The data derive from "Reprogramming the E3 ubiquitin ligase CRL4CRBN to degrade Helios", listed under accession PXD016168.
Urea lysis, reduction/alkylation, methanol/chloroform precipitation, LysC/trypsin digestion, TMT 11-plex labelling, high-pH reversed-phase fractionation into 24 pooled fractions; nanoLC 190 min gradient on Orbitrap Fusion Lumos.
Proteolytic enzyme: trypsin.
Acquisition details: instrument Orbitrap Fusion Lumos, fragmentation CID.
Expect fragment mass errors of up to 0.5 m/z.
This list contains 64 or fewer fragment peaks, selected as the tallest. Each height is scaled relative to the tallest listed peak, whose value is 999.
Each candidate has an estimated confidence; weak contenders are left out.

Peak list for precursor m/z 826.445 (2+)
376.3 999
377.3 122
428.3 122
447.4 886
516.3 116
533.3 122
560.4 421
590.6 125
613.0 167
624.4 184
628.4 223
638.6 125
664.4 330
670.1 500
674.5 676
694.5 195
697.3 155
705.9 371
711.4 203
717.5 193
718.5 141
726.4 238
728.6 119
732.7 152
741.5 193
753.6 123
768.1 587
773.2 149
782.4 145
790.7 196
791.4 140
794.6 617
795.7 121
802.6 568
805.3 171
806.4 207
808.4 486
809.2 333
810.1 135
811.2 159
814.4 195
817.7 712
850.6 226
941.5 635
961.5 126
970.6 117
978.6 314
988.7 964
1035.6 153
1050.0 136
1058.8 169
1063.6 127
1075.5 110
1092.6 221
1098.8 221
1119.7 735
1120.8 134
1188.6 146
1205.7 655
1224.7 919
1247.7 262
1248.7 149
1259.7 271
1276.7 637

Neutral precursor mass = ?
Multiplying (m/z − 1.00728) by 2 gives a neutral mass of 1650.875 Da.

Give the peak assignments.
m/z 376.3: y1
m/z 447.4: y2
m/z 674.5: y4
m/z 802.6: y5
m/z 988.7: y6
m/z 1119.7: y7
m/z 1247.7: y8
m/z 624.4: y8^2
m/z 705.9: y9^2
m/z 741.5: y10^2
m/z 533.3: b5
m/z 664.4: b6
m/z 850.6: b7
m/z 978.6: b8
m/z 1092.6: b9
m/z 1205.7: b10
m/z 1276.7: b11
m/z 516.3: b5-NH3
m/z 961.5: b8-NH3
m/z 1075.5: b9-NH3
m/z 1188.6: b10-NH3
m/z 1259.7: b11-NH3
m/z 560.4: y3 or y7^2
m/z 817.7: precursor-H2O^2
m/z 1120.8: y7 isotope
m/z 1248.7: y8 isotope

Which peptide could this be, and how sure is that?
AVAYQMWQNLAK[TMT6plex] 0.99

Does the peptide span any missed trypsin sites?
None present.

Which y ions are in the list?
y1, y2, y4, y5, y6, y7, y8, y9 and y10.

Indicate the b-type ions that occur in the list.
b5, b6, b7, b8, b9, b10 and b11.